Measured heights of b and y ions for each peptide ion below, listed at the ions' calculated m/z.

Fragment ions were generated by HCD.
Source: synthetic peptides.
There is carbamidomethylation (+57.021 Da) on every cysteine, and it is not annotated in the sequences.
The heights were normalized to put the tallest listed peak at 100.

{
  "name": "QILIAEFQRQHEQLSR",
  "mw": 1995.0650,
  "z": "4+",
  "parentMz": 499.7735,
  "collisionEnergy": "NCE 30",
  "msms": [[175.119, 4, "y1"], [242.150, 5, "b2"], [262.151, 7, "y2"], [375.235, 9, "y3"], [385.201, 3, "y6²⁺"], [443.565, 12, "y10³⁺"], [449.230, 2, "y7²⁺"], [486.580, 10, "y11³⁺"], [503.294, 17, "y4"], [510.259, 100, "y12³⁺"], [527.281, 7, "y8²⁺"], [547.953, 50, "y13³⁺"], [585.648, 26, "y14³⁺"], [591.310, 16, "y9²⁺"], [632.336, 13, "y5"], [664.845, 37, "y10²⁺"], [729.366, 31, "y11²⁺"], [764.884, 100, "y12²⁺"], [821.426, 18, "y13²⁺"], [897.454, 1, "y7"]]
}

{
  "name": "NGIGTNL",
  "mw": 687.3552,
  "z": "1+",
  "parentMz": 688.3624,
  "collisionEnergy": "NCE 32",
  "msms": [[172.072, 80, "b2"], [246.145, 52, "y2"], [285.156, 100, "b3"], [342.177, 23, "b4"], [347.193, 12, "y3"], [404.214, 11, "y4"], [443.225, 7, "b5"], [517.298, 12, "y5"], [557.268, 10, "b6"]]
}

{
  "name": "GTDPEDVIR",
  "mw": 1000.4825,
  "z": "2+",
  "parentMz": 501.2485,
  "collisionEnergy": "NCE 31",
  "msms": [[159.076, 9, "b2"], [175.119, 19, "y1"], [274.103, 4, "b3"], [288.203, 7, "y2"], [364.701, 100, "y6²⁺"], [387.271, 10, "y3"], [422.214, 17, "y7²⁺"], [502.298, 25, "y4"], [631.341, 22, "y5"], [728.394, 87, "y6"], [843.421, 21, "y7"]]
}

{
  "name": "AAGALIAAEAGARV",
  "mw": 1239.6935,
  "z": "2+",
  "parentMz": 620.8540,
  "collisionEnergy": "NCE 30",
  "msms": [[143.081, 10, "b2"], [200.103, 40, "b3"], [271.140, 61, "b4"], [384.224, 39, "b5"], [485.788, 2, "y10²⁺"], [673.363, 2, "y7"], [744.400, 3, "y8"], [768.425, 1, "b9"], [839.462, 4, "b10"], [857.484, 100, "y9"], [970.568, 37, "y10"], [1041.605, 3, "y11"], [1098.627, 9, "y12"]]
}

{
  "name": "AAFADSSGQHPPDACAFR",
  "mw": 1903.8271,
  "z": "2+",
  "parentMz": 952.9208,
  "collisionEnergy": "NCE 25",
  "msms": [[175.119, 4, "y1"], [290.150, 2, "b3"], [553.255, 2, "y4"], [624.292, 23, "y5"], [628.285, 2, "y11²⁺"], [671.802, 2, "y12²⁺"], [715.318, 31, "y13²⁺"], [772.831, 7, "y14²⁺"], [808.350, 7, "y15²⁺"], [835.358, 7, "b9"], [836.372, 7, "y7"], [881.884, 8, "y16²⁺"], [933.425, 100, "y8"], [972.417, 70, "b10"], [1070.484, 14, "y9"], [1255.564, 2, "y11"], [1281.549, 17, "b13"], [1352.587, 2, "b14"], [1429.628, 2, "y13"], [1730.723, 2, "b17"]]
}

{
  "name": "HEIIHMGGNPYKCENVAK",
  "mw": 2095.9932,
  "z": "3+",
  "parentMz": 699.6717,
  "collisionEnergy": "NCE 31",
  "msms": [[147.113, 51, "y1"], [218.150, 44, "y2"], [267.109, 100, "b2"], [315.672, 27, "b5²⁺"], [380.193, 44, "b3"], [431.261, 11, "y4"], [438.213, 9, "b8²⁺"], [493.277, 55, "b4"], [495.235, 86, "b9²⁺"], [543.761, 33, "b10²⁺"], [554.776, 46, "y9²⁺"], [625.293, 10, "b11²⁺"], [630.336, 30, "b5"], [668.819, 13, "y12²⁺"], [720.334, 44, "y6"], [734.340, 30, "y13²⁺"], [761.376, 11, "b6"], [802.869, 52, "y14²⁺"], [833.877, 10, "b14²⁺"], [848.429, 36, "y7"], [859.411, 34, "y15²⁺"], [890.898, 24, "b15²⁺"], [915.953, 70, "y16²⁺"], [940.433, 13, "b16²⁺"], [975.951, 9, "b17²⁺"], [980.474, 45, "y17²⁺"], [989.462, 46, "b9"], [1011.493, 10, "y8"], [1108.546, 37, "y9"], [1249.578, 9, "b11"], [1336.631, 13, "y12"], [1467.672, 10, "y13"]]
}